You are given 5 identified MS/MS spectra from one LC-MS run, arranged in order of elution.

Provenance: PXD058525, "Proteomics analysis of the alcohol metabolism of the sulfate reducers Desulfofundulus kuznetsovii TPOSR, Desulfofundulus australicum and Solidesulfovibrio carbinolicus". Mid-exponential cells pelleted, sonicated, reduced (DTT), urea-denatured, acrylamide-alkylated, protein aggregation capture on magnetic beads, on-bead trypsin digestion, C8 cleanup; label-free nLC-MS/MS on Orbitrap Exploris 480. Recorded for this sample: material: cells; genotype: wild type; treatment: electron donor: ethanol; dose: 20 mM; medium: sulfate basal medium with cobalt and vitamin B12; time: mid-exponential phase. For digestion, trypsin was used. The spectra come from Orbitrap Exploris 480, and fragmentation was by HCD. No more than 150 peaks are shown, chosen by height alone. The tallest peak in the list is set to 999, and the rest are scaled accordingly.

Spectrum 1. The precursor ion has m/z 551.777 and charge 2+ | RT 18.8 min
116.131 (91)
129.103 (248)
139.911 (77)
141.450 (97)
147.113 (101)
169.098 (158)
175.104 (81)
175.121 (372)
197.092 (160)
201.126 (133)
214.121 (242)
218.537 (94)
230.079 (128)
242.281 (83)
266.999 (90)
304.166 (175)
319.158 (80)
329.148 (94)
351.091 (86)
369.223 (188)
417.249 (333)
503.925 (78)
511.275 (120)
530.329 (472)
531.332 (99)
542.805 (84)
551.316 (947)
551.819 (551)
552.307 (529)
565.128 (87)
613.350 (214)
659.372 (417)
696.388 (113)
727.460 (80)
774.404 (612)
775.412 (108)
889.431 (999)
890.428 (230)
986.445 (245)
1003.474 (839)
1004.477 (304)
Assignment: VNDDELLER [high, 99%]
Peak annotations: y1 = 175.121, y2 = 304.166, y3 = 417.249, y4 = 530.329, y5 = 659.372, y6 = 774.404, y7 = 889.431, y8 = 1003.474, b2 = 214.121, b3 = 329.148, y8-NH3 = 986.445, b2-NH3 = 197.092, ND internal = 230.079, y4 isotope = 531.332, y6 isotope = 775.412, y7 isotope = 890.428, y8 isotope = 1004.477

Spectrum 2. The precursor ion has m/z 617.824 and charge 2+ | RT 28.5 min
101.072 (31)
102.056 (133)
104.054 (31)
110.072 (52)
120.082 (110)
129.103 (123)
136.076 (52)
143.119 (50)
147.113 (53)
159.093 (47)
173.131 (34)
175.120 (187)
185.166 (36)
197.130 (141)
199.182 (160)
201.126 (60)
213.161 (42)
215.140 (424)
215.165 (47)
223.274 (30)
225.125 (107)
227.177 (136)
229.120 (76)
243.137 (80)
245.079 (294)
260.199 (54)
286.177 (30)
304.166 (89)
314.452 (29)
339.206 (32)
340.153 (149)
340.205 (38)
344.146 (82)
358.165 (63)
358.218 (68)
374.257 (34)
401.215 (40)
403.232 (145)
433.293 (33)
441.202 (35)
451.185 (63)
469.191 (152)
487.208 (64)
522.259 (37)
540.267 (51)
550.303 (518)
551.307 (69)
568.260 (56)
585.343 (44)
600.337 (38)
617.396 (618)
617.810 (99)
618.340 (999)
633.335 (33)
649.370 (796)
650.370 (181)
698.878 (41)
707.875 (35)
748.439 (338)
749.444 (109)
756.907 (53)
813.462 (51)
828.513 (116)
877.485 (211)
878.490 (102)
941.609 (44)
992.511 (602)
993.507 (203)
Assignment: ELDEVVFVER [high, 99%]
Peak annotations: y1 = 175.120, y2 = 304.166, y3 = 403.232, y4 = 550.303, y5 = 649.370, y6 = 748.439, y7 = 877.485, y8 = 992.511, b2 = 243.137, b3 = 358.165, b4 = 487.208, b2-H2O = 225.125, b3-H2O = 340.153, b4-H2O = 469.191, b5-H2O = 568.260, a1 = 102.056, a2 = 215.140, LD-CO internal = 201.126, LD internal = 229.120, DE internal = 245.079, DEV internal = 344.146, imm. F = 120.082, y4 isotope = 551.307, y5 isotope = 650.370, y6 isotope = 749.444, y7 isotope = 878.490, y8 isotope = 993.507

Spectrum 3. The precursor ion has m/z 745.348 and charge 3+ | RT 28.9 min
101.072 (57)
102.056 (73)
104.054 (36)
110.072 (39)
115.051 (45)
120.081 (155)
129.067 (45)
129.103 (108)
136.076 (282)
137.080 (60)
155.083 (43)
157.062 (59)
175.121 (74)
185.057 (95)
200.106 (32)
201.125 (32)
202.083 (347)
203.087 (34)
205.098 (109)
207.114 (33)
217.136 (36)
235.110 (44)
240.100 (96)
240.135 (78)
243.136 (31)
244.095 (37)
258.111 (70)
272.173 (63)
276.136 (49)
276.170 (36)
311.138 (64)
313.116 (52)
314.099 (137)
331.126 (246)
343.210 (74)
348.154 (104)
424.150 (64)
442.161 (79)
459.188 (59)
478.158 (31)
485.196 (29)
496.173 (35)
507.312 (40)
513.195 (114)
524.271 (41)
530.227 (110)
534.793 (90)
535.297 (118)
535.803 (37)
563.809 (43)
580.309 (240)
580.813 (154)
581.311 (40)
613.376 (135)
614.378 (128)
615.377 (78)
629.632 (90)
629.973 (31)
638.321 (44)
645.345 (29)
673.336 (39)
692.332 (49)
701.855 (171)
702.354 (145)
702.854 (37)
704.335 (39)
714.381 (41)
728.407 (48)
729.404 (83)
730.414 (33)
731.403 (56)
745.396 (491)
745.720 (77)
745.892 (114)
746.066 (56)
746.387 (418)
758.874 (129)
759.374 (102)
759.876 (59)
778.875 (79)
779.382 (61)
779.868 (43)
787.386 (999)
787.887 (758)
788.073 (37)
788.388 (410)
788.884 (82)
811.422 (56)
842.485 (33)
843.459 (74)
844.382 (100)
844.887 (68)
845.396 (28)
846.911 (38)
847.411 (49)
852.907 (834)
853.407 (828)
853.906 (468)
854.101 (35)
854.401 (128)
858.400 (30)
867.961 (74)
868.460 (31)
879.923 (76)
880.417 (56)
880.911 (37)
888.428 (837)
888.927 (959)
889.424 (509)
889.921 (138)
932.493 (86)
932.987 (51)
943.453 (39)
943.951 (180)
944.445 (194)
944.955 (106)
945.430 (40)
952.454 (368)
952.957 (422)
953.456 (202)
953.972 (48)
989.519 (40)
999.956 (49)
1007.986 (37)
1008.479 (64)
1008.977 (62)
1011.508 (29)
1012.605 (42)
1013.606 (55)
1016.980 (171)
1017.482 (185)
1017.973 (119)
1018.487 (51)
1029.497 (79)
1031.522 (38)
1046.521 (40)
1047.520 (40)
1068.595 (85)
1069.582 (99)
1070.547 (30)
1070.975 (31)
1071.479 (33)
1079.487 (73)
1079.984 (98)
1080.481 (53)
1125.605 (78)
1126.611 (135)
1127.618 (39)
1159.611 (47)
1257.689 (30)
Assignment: SNEQAMGNGADIWETMARPR [high, 99%]
Peak annotations: y1 = 175.121, y2 = 272.173, y6 = 731.403, y8 = 1046.521, y9 = 1159.611, y9++ = 580.309, y11++ = 673.336, y12++ = 701.855, y13++ = 758.874, y14++ = 787.386, y15++ = 852.907, y16++ = 888.428, y17++ = 952.454, y18++ = 1016.980, b2 = 202.083, b3 = 331.126, b4 = 459.188, b5 = 530.227, y6-NH3 = 714.381, y8-NH3 = 1029.497, y14-NH3++ = 778.875, y15-NH3++ = 844.382, y16-NH3++ = 879.923, y17-H2O++ = 943.453, y17-NH3++ = 943.951, y18-H2O++ = 1007.986, b2-NH3 = 185.057, b3-H2O = 313.116, b3-NH3 = 314.099, b4-NH3 = 442.161, b5-NH3 = 513.195, GA internal = 129.067, QA internal = 200.106, AM internal = 203.087, EQ-H2O internal = 240.100, NE internal = 244.095, EQ internal = 258.111, imm. Q = 101.072, imm. E = 102.056, imm. M = 104.054, y9++ isotope = 580.813, y9++ 2nd isotope = 581.311, y12++ isotope = 702.354, y12++ 2nd isotope = 702.854, y13++ isotope = 759.374, y13++ 2nd isotope = 759.876, y14-NH3++ isotope = 779.382, y14++ isotope = 787.887, y14++ 2nd isotope = 788.388, y14++ 3rd isotope = 788.884, y15-NH3++ isotope = 844.887, y15-NH3++ 2nd isotope = 845.396, y15++ isotope = 853.407, y15++ 2nd isotope = 853.906, y15++ 3rd isotope = 854.401, y16-NH3++ isotope = 880.417, y16-NH3++ 2nd isotope = 880.911, y16++ isotope = 888.927, y16++ 2nd isotope = 889.424, y16++ 3rd isotope = 889.921, y17-NH3++ isotope = 944.445, y17-NH3++ 2nd isotope = 944.955, y17++ isotope = 952.957, y17++ 2nd isotope = 953.456, y18-H2O++ isotope = 1008.479, y18-H2O++ 2nd isotope = 1008.977, y18++ isotope = 1017.482, y8 isotope = 1047.520

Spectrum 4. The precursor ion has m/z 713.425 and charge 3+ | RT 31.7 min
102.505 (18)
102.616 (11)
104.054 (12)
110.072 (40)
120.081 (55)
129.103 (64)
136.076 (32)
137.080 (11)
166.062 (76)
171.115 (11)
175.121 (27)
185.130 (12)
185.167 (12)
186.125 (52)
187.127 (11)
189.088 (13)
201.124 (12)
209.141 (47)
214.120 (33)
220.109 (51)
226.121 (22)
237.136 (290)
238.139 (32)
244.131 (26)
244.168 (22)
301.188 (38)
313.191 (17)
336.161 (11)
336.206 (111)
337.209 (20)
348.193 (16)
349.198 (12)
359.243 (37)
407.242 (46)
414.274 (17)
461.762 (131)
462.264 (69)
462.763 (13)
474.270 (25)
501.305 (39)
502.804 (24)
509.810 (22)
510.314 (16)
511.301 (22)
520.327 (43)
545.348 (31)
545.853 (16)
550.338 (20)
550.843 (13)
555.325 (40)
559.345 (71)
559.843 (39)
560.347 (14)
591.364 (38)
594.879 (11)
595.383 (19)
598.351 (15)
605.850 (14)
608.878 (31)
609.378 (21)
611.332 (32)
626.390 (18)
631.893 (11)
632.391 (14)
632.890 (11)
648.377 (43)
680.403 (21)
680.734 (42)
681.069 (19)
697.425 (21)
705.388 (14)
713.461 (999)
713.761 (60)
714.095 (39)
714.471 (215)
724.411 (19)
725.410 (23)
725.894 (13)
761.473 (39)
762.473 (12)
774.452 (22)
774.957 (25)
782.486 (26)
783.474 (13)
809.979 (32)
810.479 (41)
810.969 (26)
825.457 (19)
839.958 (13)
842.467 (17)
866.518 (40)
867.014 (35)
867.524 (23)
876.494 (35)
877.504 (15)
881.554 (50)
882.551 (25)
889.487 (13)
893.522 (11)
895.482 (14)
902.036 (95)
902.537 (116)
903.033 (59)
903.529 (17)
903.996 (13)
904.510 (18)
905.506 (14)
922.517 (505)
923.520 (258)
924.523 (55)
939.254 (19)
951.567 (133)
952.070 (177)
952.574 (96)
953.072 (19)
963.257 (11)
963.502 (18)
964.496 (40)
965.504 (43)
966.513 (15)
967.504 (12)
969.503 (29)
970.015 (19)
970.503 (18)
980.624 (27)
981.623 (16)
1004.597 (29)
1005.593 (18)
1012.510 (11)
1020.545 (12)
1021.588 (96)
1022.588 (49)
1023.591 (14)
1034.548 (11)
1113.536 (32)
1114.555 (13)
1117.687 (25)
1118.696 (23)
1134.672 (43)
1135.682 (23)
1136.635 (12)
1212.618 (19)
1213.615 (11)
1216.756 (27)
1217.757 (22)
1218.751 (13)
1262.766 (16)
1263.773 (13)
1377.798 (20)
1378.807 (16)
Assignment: VHVALAGIDKLVPTLHDALR [high, 99%]
Peak annotations: y1 = 175.121, y3 = 359.243, y4 = 474.270, y5 = 611.332, y6 = 724.411, y7 = 825.457, y8 = 922.517, y8++ = 461.762, y9 = 1021.588, y9++ = 511.301, y10 = 1134.672, y11 = 1262.766, y11++ = 631.893, y12 = 1377.798, y14++ = 774.452, y15++ = 809.979, y16++ = 866.518, y17++ = 902.036, y18++ = 951.567, b2 = 237.136, b3 = 336.206, b4 = 407.242, b5 = 520.327, b6 = 591.364, b7 = 648.377, b8 = 761.473, b9 = 876.494, b10 = 1004.597, b10++ = 502.804, b11 = 1117.687, b11++ = 559.345, b12 = 1216.756, b12++ = 608.878, y8-H2O = 904.510, y12-H2O++ = 680.403, y17-NH3++ = 893.522, b11-H2O++ = 550.338, a2 = 209.141, VA internal = 171.115, AL internal = 185.130, DK internal = 244.131, ALAG internal = 313.191, imm. H = 110.072, b2 isotope = 238.139, b3 isotope = 337.209, y8++ isotope = 462.264, y8++ 2nd isotope = 462.763, b11-H2O++ isotope = 550.843, b11++ isotope = 559.843, b11++ 2nd isotope = 560.347, b12++ isotope = 609.378, y11++ isotope = 632.391, y11++ 2nd isotope = 632.890, b8 isotope = 762.473, y14++ isotope = 774.957, y15++ isotope = 810.479, y16++ isotope = 867.014, b9 isotope = 877.504, y17++ isotope = 902.537, y17++ 2nd isotope = 903.033, y17++ 3rd isotope = 903.529, y8-H2O isotope = 905.506, y8 isotope = 923.520, y8 2nd isotope = 924.523, y18++ isotope = 952.070, y18++ 2nd isotope = 952.574, y18++ 3rd isotope = 953.072, b10 isotope = 1005.593, y9 isotope = 1022.588, y9 2nd isotope = 1023.591, b11 isotope = 1118.696, y10 isotope = 1135.682, b12 isotope = 1217.757, b12 2nd isotope = 1218.751, y11 isotope = 1263.773, y12 isotope = 1378.807

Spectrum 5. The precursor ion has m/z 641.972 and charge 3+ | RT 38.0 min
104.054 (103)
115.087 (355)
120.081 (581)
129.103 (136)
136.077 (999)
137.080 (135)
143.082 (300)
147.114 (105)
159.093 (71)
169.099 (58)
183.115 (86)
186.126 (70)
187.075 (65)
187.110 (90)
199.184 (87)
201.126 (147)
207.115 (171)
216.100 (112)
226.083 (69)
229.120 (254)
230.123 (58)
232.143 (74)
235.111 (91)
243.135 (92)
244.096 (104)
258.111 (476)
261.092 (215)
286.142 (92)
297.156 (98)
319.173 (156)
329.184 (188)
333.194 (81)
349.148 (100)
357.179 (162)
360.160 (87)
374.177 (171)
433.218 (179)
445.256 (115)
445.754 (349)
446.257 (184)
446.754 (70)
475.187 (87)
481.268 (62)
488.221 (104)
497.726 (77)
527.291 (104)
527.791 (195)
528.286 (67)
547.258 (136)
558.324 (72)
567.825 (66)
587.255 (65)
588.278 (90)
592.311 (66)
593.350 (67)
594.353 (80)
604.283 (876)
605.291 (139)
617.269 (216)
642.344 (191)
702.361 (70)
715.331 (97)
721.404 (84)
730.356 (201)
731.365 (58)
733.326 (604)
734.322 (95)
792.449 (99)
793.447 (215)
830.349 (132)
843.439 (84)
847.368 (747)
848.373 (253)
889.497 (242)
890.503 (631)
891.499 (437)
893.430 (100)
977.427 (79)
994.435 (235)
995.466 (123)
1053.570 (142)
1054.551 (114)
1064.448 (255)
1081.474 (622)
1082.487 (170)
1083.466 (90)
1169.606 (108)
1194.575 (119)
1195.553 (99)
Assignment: AADVMELLSFNEGNNSGR [high, 99%]
Peak annotations: y2 = 232.143, y3 = 319.173, y4 = 433.218, y5 = 547.258, y6 = 604.283, y7 = 733.326, y8 = 847.368, y9 = 994.435, y9++ = 497.726, y10 = 1081.474, y11 = 1194.575, b2 = 143.082, b3 = 258.111, b4 = 357.179, b5 = 488.221, b6 = 617.269, b7 = 730.356, b8 = 843.439, y6-NH3 = 587.255, y8-NH3 = 830.349, y9-NH3 = 977.427, y10-NH3 = 1064.448, a2 = 115.087, a4 = 329.184, LS-H2O internal = 183.115, LS internal = 201.126, SF-CO internal = 207.115, NE-CO internal = 216.100, NE-H2O internal = 226.083, SF internal = 235.111, EL internal = 243.135, NE internal = 244.096, ME internal = 261.092, ADV internal = 286.142, VME internal = 360.160, MEL internal = 374.177, DVME internal = 475.187, imm. M = 104.054, imm. F = 120.081, y6 isotope = 605.291, b7 isotope = 731.365, y8 isotope = 848.373, y10 isotope = 1082.487
Probably co-isolated: LDYPAQLFWK [z=2] - y1 = 147.114, b2 = 229.120, y2 = 333.194, y4 = 593.350, y5 = 721.404, y6 = 792.449, y7 = 889.497